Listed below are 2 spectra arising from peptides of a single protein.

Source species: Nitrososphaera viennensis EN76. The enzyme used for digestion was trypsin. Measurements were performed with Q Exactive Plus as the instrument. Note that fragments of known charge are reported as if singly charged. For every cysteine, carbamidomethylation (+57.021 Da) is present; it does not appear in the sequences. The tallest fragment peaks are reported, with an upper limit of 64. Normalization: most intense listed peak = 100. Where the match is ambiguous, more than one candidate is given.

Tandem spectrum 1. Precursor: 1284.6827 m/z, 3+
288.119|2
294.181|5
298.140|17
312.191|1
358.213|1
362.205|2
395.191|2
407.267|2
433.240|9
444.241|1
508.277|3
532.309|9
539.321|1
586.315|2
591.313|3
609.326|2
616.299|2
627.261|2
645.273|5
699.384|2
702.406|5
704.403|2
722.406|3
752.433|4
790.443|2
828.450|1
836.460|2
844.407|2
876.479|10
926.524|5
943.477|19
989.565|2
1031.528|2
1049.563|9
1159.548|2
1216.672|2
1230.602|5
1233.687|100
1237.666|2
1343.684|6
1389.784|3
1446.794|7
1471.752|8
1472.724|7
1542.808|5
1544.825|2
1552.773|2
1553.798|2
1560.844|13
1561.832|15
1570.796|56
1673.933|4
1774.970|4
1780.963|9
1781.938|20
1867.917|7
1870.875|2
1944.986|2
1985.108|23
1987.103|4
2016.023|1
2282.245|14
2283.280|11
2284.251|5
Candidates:
* ATEDEVKAVSEALQVPAEPLTINGGVPFLSSGIVANTK, 99%
Ion assignments:
288.119|2 "internal SEA"
294.181|5 "internal PLT-H2O"
298.140|17 "internal PAE"
312.191|1 "internal PLT"
358.213|1 "internal PFL"
362.205|2 "y3"
395.191|2 "internal PAEP"
407.267|2 "none"
433.240|9 "y4"
444.241|1 "none"
508.277|3 "internal PAEPL"
532.309|9 "y5"
539.321|1 "internal PLTIN"
586.315|2 "none"
591.313|3 "none"
609.326|2 "internal PAEPLT"
616.299|2 "none"
627.261|2 "b6-H2O"
645.273|5 "b6"
699.384|2 "none"
702.406|5 "none"
704.403|2 "none"
722.406|3 "none"
752.433|4 "none"
790.443|2 "none"
828.450|1 "none"
836.460|2 "none"
844.407|2 "b8"
876.479|10 "y9"
926.524|5 "none"
943.477|19 "b9"
989.565|2 "y10"
1031.528|2 "none"
1049.563|9 "none"
1159.548|2 "b11"
1216.672|2 "y12-NH3"
1230.602|5 "b12"
1233.687|100 "y12"
1237.666|2 "none"
1343.684|6 "b13"
1389.784|3 "y14"
1446.794|7 "y15"
1471.752|8 "none"
1472.724|7 "none"
1542.808|5 "a15"
1544.825|2 "none"
1552.773|2 "b15-H2O"
1553.798|2 "none"
1560.844|13 "y16"
1561.832|15 "none"
1570.796|56 "b15"
1673.933|4 "y17"
1774.970|4 "y18"
1780.963|9 "none"
1781.938|20 "none"
1867.917|7 "b18"
1870.875|2 "none"
1944.986|2 "none"
1985.108|23 "y20"
1987.103|4 "none"
2016.023|1 "none"
2282.245|14 "y23"
2283.280|11 "none"
2284.251|5 "none"

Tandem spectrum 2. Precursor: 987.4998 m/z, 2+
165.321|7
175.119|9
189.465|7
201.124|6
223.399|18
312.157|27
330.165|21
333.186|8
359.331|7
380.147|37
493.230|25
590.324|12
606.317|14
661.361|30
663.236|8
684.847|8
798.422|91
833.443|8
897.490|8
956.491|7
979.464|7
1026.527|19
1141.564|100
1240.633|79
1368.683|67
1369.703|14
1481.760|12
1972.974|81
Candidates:
* LSEYLQVDEVHASVAGTR, 99%
Ion assignments:
165.321|7 "none"
175.119|9 "y1"
189.465|7 "none"
201.124|6 "b2"
223.399|18 "none"
312.157|27 "b3-H2O"
330.165|21 "b3"
333.186|8 "y3"
359.331|7 "none"
380.147|37 "internal SEY"
493.230|25 "b4"
590.324|12 "y6"
606.317|14 "b5"
661.361|30 "y7"
663.236|8 "none"
684.847|8 "y13²⁺"
798.422|91 "y8"
833.443|8 "b7"
897.490|8 "y9"
956.491|7 "none"
979.464|7 "none"
1026.527|19 "y10"
1141.564|100 "y11"
1240.633|79 "y12"
1368.683|67 "y13"
1369.703|14 "none"
1481.760|12 "y14"
1972.974|81 "none"

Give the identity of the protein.
Translation initiation factor 6 (eIF-6, A0A060HTC3).

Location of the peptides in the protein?
LSEYLQVDEVHASVAGTR (39-56), ATEDEVKAVSEALQVPAEPLTINGGVPFLSSGIVANTK (162-199).

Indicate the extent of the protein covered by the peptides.
Residues covered: 56; residues in the protein: 221; coverage: 25%.